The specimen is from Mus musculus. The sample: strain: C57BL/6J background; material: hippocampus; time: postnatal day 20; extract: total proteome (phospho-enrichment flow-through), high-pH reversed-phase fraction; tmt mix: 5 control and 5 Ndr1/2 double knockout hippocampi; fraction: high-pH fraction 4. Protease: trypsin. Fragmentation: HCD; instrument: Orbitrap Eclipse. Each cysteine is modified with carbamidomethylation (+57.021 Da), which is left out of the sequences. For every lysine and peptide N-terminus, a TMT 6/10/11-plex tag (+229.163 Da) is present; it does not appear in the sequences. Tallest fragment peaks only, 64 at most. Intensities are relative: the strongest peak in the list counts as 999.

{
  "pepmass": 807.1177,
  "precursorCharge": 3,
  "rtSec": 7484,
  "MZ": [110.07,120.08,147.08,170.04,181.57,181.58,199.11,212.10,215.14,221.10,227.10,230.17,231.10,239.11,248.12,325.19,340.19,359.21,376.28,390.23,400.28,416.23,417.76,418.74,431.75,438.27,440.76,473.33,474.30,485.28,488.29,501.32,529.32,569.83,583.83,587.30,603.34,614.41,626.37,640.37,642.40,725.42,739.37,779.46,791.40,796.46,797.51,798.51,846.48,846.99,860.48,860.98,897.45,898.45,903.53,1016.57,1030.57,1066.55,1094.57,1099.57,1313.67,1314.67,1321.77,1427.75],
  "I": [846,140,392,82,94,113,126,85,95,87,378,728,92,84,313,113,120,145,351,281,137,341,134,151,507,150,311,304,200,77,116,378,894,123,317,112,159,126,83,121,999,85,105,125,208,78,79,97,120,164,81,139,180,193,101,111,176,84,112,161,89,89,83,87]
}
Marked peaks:
y1 147.08
y2 248.12
y5 587.30
y9 1099.57
y11 1313.67
b1 359.21
b2 416.23
b3 529.32
b4 642.40
b5 779.46
b5++ 390.23
b6++ 440.76
b13++ 860.48
y2-NH3 231.10
b6-H2O++ 431.75
b7-H2O++ 488.29
a3 501.32
a4 614.41
int PE-CO 199.11
int TL 215.14
int HT-H2O 221.10
int PE 227.10
int HT 239.11
int EIP 340.19
H immonium 110.07
intact tag 230.17
b13++ isotope 860.98
y11 isotope 1314.67
Leading candidate: EGIIHTLIVDNREIPELTQ
Match confidence: 99%
Chemical formula: C104[13C]4H180N27[15N]O34
Theoretical neutral mass: 2418.3321 Da
Mass error: -0.4 ppm
Share of listed intensity explained: 62%
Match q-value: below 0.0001
Order not fixed by the main ion series: V9-D10, N11-E13, P15-L17